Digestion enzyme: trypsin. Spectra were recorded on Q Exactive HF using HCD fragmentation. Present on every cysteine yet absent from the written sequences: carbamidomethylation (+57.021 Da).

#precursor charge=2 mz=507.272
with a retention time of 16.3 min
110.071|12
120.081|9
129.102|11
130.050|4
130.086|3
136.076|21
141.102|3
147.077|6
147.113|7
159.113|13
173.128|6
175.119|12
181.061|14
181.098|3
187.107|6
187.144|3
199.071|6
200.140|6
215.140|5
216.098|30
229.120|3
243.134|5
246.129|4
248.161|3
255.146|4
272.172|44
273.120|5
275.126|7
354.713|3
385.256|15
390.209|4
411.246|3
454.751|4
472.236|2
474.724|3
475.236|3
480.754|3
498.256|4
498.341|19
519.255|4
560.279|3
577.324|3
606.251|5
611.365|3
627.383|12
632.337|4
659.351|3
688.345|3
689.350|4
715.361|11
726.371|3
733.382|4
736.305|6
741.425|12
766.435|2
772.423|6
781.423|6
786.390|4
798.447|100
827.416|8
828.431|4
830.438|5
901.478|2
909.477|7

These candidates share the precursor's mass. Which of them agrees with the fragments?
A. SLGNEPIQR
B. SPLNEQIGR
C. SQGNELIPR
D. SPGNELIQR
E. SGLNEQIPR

Option C, SQGNELIPR. The number of matched b and y ions is 1 for A, 1 for B, 9 for C, 2 for D and 3 for E.

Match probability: 0.99
Peaks accounted for: 175.119 y1 | 199.071 b2-NH3 | 215.140 int EL-CO | 216.098 b2 | 243.134 int EL | 255.146 y2-NH3 | 272.172 y2 | 273.120 b3 | 385.256 y3 | 454.751 y8-H2O++ | 498.341 y4 | 627.383 y5 | 741.425 y6 | 781.423 y7-NH3 | 798.447 y7 | 909.477 y8-NH3
Probable second peptide in the scan: HHPFVAPTLEGGTR, charge 3, m/z 506.93; its peaks: 275.126 b2 | 390.209 y4 | 519.255 y5 | 632.337 y6 | 689.350 b6 | 733.382 y7 | 830.438 y8 | 901.478 y9